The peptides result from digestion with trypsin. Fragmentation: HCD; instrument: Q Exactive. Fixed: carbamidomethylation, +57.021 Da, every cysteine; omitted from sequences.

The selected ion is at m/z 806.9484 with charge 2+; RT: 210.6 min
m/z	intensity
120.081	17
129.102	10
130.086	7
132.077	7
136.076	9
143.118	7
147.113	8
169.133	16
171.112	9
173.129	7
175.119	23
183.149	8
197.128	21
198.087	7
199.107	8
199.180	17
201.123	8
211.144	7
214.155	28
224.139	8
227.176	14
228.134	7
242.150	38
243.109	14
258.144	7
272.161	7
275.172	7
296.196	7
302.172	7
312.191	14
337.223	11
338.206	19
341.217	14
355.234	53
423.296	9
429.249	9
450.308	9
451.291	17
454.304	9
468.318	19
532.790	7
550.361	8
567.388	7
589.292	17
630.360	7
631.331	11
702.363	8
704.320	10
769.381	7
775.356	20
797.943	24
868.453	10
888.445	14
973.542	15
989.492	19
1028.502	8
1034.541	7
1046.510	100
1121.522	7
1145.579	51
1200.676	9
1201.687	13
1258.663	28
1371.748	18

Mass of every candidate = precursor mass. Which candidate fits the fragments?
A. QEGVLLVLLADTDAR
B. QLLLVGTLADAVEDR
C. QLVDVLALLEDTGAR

The peptide is QLLLVGTLADAVEDR (B).

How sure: 99%
Identified fragments: AV-CO internal = 143.12 | AV internal = 171.11 | y1 = 175.12 | LL-CO internal = 199.18 | a2 = 214.16 | b2-H2O = 224.14 | LL internal = 227.18 | b2 = 242.15 | VGT internal = 258.14 | GTL internal = 272.16 | b3-H2O = 337.22 | b3-NH3 = 338.21 | b3 = 355.23 | b4-H2O = 450.31 | b4-NH3 = 451.29 | b4 = 468.32 | b5-NH3 = 550.36 | b5 = 567.39 | y5 = 589.29 | y6 = 704.32 | y7 = 775.36 | prec-H2O++ = 797.94 | y8 = 888.45 | y9 = 989.49 | y10-H2O = 1028.50 | y10 = 1046.51 | y11 = 1145.58 | y12 = 1258.66 | y13 = 1371.75